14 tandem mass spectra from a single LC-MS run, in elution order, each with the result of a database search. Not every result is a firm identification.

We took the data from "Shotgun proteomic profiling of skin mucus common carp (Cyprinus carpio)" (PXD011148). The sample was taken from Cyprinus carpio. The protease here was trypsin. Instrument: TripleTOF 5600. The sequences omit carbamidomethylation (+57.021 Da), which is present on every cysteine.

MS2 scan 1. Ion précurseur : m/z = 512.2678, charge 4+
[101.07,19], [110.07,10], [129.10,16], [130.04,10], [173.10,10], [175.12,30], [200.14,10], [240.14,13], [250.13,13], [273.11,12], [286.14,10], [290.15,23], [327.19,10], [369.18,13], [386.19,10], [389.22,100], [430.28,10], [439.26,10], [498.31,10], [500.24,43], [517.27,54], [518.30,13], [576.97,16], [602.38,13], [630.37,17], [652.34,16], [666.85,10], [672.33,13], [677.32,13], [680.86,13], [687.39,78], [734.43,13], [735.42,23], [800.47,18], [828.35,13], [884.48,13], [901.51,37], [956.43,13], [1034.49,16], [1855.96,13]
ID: ATQQKEDESKTLGLQVDR
Est. probability: 99%
Modifications: none
Ion assignments: 175.12: y1, 290.15: y2, 389.22: y3, 517.27: y4, 630.37: y5, 687.39: y6, 800.47: y7, 901.51: y8, 680.86: y12^2+, 173.10: b2, 500.24: y4-NH3, 250.13: y4-H2O^2+, 884.48: y8-NH3, 1855.96: y16-H2O, 101.07: Q immonium

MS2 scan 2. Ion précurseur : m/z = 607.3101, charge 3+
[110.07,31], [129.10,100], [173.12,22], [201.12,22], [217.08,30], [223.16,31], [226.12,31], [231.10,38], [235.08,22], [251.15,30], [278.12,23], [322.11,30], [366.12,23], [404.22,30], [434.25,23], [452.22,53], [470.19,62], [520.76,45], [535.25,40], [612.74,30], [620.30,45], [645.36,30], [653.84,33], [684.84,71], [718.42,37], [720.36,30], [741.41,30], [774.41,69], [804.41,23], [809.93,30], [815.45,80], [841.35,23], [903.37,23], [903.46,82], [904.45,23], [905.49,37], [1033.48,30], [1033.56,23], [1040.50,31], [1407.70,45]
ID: NSHLVGTAHEELQQTR
Est. probability: 90%
Modifications: none
Ion assignments: 404.22: y3, 645.36: y5, 774.41: y6, 903.46: y7, 1040.50: y8, 520.76: y8^2+, 684.84: y12^2+, 809.93: y14^2+, 452.22: b4, 322.11: b3-NH3, 110.07: H immonium

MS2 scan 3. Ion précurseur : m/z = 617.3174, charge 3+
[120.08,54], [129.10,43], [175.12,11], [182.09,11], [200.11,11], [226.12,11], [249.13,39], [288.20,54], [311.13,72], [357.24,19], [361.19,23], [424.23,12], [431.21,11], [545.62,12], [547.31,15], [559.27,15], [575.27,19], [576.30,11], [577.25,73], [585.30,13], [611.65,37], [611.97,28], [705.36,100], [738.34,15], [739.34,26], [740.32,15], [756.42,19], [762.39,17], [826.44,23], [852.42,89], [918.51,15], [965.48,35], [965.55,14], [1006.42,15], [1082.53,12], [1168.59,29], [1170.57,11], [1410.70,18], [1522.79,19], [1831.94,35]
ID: QAQLNSDKLFKSEGER
Est. probability: 90%
Modifications: none
Ion assignments: 361.19: y3, 577.25: y5, 705.36: y6, 852.42: y7, 547.31: y9^2+, 1522.79: y13, 200.11: b2, 182.09: b2-H2O, 311.13: b3-NH3, 739.34: b7-H2O, 740.32: b7-NH3, 611.65: prec-NH3^3+, 120.08: F immonium

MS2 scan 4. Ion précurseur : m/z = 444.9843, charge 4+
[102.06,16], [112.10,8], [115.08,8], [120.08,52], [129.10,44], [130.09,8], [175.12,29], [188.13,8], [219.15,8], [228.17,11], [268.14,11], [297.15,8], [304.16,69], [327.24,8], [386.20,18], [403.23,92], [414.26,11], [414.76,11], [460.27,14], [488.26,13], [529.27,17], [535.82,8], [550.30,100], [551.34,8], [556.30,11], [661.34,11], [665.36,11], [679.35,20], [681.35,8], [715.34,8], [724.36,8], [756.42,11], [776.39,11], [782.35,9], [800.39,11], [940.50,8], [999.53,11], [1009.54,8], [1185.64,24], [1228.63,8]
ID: VKVGKEDPSSAEFVER
Est. probability: 98%
Modifications: none
Ion assignments: 175.12: y1, 304.16: y2, 403.23: y3, 550.30: y4, 679.35: y5, 228.17: b2, 327.24: b3, 756.42: b7, 940.50: b9, 386.20: y3-NH3, 661.34: y5-H2O, 1009.54: b10-H2O, 102.06: E immonium, 120.08: F immonium

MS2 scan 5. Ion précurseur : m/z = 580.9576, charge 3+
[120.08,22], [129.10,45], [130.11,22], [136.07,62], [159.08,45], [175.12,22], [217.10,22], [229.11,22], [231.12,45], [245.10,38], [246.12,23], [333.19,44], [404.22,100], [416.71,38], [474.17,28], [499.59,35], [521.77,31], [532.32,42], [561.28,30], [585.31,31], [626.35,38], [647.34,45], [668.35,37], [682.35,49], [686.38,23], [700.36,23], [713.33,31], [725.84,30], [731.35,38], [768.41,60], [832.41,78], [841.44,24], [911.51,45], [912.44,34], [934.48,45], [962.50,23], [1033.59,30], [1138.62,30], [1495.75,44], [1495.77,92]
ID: TGSPM(ox)INLYTDKATGR
Est. probability: 90%
Modifications: oxidation on M5
Ion assignments: 333.19: y3, 404.22: y4, 532.32: y5, 647.34: y6, 626.35: y11^2+, 1495.75: y13, 159.08: b2, 561.28: y10-NH3^2+, 136.07: Y immonium

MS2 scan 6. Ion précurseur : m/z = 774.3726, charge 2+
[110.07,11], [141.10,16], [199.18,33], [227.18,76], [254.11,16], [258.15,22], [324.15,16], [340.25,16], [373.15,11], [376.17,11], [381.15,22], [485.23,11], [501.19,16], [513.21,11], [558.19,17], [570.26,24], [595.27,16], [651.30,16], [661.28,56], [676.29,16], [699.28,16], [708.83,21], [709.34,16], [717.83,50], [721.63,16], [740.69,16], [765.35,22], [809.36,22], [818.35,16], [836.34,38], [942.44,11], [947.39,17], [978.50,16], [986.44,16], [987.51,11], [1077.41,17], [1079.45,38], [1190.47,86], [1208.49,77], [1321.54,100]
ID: ILLENEHEGHEDL
Est. probability: 99%
Modifications: none
Ion assignments: 376.17: y3, 570.26: y5, 836.34: y7, 1079.45: y9, 1208.49: y10, 1321.54: y11, 661.28: y11^2+, 717.83: y12^2+, 227.18: b2, 340.25: b3, 978.50: b8, 651.30: b11^2+, 708.83: b12^2+, 818.35: y7-H2O, 947.39: y8-H2O, 1190.47: y10-H2O, 199.18: a2, 381.15: int(NEH), 110.07: H immonium

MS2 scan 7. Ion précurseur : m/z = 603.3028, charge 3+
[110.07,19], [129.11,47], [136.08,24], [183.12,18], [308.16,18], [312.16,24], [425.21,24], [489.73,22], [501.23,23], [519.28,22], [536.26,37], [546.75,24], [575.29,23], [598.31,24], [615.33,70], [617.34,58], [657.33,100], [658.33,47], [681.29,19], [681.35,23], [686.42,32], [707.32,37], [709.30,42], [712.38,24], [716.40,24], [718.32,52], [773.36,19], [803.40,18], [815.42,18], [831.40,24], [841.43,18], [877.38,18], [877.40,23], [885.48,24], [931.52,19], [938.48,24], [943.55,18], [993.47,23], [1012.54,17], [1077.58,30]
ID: ESYRFGHTNVEDLLK
Est. probability: 99%
Modifications: none
Ion assignments: 617.34: y5, 931.52: y8, 536.26: b4, 877.40: b7, 489.73: b8^2+, 546.75: b9^2+, 718.32: b12^2+, 831.40: b14^2+, 709.30: b12-H2O^2+, 110.07: H immonium, 136.08: Y immonium

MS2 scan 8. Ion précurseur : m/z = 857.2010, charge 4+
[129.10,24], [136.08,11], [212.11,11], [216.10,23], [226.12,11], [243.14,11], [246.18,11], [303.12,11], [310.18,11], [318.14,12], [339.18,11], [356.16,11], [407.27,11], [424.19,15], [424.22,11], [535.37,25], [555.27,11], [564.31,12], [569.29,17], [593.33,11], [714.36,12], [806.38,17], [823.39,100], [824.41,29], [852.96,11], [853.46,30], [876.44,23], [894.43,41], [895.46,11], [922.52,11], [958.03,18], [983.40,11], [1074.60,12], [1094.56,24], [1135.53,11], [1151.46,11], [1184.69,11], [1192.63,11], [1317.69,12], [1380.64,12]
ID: TNTPKEEPQEIIKPVPISQTTSLAPGSSAYNK
Est. probability: 60%
Ion assignments: 424.22: y3, 823.39: y8, 894.43: y9, 1094.56: y11, 216.10: b2, 852.96: b15^2+, 958.03: b17^2+, 129.10: y1-H2O, 806.38: y8-NH3, 1192.63: y23-NH3^2+, 407.27: int(PVPI), 136.08: Y immonium

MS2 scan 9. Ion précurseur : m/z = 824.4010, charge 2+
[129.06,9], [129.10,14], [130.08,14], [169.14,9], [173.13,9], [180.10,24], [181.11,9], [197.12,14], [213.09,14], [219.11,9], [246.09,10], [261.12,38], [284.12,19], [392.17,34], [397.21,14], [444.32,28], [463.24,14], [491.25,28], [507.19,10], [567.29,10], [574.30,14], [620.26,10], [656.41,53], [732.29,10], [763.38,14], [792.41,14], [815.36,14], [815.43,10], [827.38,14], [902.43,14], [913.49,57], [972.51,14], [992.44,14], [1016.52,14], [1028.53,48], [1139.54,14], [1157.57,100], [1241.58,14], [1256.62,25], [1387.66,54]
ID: LM(ox)MVEDGAEPDALIK
Est. probability: 98%
Modifications: oxidation on M2
Ion assignments: 444.32: y4, 656.41: y6, 913.49: y9, 1028.53: y10, 1157.57: y11, 1256.62: y12, 1387.66: y13, 261.12: b2, 392.17: b3, 1139.54: y11-H2O, 284.12: int(PDA), 397.21: int(PDAL), 507.19: int(M(ox)MVE)

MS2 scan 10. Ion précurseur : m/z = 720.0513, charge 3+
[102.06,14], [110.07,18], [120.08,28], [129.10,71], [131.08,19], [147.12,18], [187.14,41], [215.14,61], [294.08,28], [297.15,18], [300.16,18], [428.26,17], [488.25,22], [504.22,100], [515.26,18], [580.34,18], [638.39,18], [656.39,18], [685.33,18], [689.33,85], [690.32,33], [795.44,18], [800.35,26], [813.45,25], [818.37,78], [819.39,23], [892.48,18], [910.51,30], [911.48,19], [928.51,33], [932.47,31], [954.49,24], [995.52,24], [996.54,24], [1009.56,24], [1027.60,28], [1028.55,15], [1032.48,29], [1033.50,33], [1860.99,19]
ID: TLAEKLGGASVVTLEGKPLCD
Est. probability: 90%
Modifications: only the fixed ones
Ion assignments: 504.22: y4, 689.33: y6, 818.37: y7, 215.14: b2, 656.39: b6, 928.51: b10, 1027.60: b11, 800.35: y7-H2O, 638.39: b6-H2O, 910.51: b10-H2O, 911.48: b10-NH3, 1009.56: b11-H2O, 187.14: a2, 102.06: E immonium

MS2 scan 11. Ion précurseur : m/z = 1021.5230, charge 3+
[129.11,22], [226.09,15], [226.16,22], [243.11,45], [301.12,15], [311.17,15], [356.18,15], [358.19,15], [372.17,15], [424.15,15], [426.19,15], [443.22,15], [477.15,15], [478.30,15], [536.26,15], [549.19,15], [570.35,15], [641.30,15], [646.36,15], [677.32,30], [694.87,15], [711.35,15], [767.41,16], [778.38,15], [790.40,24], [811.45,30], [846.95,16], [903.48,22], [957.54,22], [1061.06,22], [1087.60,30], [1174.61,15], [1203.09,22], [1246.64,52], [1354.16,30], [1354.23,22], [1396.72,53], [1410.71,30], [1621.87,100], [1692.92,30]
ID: NQISQSGVQVDVDAPKGHDLALIMEEIR
Est. probability: 90%
Modifications: none
Ion assignments: 677.32: y5, 790.40: y6, 903.48: y7, 1087.60: y9, 1396.72: y12, 1621.87: y14, 811.45: y14^2+, 1692.92: y15, 846.95: y15^2+, 1061.06: y19^2+, 1174.61: y21^2+, 1246.64: y23^2+, 1410.71: y26^2+, 243.11: b2, 443.22: b4, 641.30: b6-NH3, 226.16: int(PK), 372.17: int(EEI)

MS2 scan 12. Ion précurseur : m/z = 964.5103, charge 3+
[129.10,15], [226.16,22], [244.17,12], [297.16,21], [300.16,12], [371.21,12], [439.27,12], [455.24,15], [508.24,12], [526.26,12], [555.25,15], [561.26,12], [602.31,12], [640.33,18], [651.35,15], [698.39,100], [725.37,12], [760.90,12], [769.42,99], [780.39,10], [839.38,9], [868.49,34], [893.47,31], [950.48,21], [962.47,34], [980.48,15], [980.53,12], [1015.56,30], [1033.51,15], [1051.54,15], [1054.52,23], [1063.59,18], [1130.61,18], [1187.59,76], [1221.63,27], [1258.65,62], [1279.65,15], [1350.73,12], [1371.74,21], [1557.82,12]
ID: AVPKPNVDELSALDALAGDFVAPAQSAPK
Est. probability: 90%
Modifications: none
Ion assignments: 244.17: y2, 698.39: y7, 769.42: y8, 868.49: y9, 1015.56: y10, 1187.59: y12, 1258.65: y13, 1371.74: y14, 1557.82: y16, 950.48: b9, 1063.59: b10, 1221.63: b12, 725.37: b14^2+, 760.90: b15^2+, 129.10: y1-H2O, 226.16: y2-H2O, 602.31: b12-H2O^2+, 297.16: int(PAQ), 300.16: int(ALD), 651.35: int(PKPNVD)

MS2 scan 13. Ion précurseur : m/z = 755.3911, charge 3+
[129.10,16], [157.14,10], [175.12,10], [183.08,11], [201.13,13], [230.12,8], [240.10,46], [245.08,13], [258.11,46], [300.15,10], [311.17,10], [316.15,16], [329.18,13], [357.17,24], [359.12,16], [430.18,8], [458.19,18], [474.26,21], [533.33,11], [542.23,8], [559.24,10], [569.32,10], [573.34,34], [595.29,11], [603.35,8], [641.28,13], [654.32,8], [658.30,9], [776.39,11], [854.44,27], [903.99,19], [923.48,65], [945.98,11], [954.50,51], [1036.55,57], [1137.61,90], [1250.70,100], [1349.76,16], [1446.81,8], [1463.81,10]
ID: (ac)-ASGVTVDENVLTIFNEMKVR
Est. probability: 99%
Modifications: acetylation on the N-terminus
Ion assignments: 175.12: y1, 533.33: y4, 923.48: y7, 1036.55: y8, 1137.61: y9, 569.32: y9^2+, 1250.70: y10, 1349.76: y11, 1463.81: y12, 854.44: y14^2+, 903.99: y15^2+, 954.50: y16^2+, 258.11: b3, 357.17: b4, 945.98: y16-NH3^2+, 183.08: b2-H2O, 240.10: b3-H2O, 654.32: b7-H2O, 316.15: int(TVD), 359.12: int(DEN), 458.19: int(VDEN)

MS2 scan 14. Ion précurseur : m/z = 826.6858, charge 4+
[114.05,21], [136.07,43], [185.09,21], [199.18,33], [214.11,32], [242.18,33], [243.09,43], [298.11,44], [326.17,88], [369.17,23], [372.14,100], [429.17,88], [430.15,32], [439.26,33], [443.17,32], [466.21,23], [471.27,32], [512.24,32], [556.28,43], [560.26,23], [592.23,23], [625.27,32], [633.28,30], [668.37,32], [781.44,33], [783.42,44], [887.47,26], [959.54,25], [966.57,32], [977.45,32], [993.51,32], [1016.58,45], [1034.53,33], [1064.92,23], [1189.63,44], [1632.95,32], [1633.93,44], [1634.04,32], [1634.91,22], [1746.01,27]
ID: (ac)-AEEGITAGGVMDVNTALPEVLKTALIHDGLAR
Est. probability: 90%
Modifications: acetylation on the N-terminus
Ion assignments: 781.44: y7, 1632.95: y15, 1746.01: y16, 1016.58: y19^2+, 114.05: b1, 243.09: b2, 372.14: b3, 429.17: b4, 625.27: b6-H2O, 326.17: int(PEV)